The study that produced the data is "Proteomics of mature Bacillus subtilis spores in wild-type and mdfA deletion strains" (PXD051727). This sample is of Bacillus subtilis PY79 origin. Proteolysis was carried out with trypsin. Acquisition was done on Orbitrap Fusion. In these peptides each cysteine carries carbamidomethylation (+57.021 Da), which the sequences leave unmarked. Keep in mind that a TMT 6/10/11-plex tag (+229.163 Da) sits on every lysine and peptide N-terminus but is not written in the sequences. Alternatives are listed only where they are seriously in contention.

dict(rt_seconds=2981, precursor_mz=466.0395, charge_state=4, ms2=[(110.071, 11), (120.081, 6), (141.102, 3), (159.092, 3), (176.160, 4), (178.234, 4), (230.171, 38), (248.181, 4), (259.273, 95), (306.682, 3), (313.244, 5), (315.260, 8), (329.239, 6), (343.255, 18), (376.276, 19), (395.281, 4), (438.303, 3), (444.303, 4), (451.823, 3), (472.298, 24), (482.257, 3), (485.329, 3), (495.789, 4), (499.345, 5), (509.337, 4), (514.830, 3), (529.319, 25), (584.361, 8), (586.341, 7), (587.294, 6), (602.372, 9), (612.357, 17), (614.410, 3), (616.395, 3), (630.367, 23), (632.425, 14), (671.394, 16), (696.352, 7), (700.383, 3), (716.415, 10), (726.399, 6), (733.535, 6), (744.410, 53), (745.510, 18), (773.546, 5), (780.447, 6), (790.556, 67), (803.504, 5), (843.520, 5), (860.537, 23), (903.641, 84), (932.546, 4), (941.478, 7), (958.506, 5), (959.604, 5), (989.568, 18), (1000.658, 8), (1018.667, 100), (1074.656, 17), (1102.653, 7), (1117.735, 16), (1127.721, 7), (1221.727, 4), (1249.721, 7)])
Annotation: whole tag at 230.171, a1 at 315.260, b1 at 343.255, y1 at 376.276, a2 at 444.303, b2 at 472.298, b3 at 529.319, a4 at 602.372, b4-18 at 612.357, y7^2+ at 616.395, b4 at 630.367, a5 at 716.415, b5-18 at 726.399, y2 at 733.535, b5 at 744.410, y3 at 790.556, y4 at 903.641, b7-17 at 941.478, b7 at 958.506, y5-18 at 1000.658, y5 at 1018.667, y6 at 1117.735
Likeliest peptide: LEGTNVDLGKK [0.99]
Modifications: only the fixed ones; Elemental formula: C74[13C]12H148N17[15N]3O24; Precursor error: -0.0 ppm; Intensity explained: 60%; Bond coverage: 10 of 10; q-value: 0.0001; Protein: Succinate--CoA ligase [ADP-forming] subunit beta (sucC, P80886); Observed mass: 1860.129 Da; Order taken from the database: none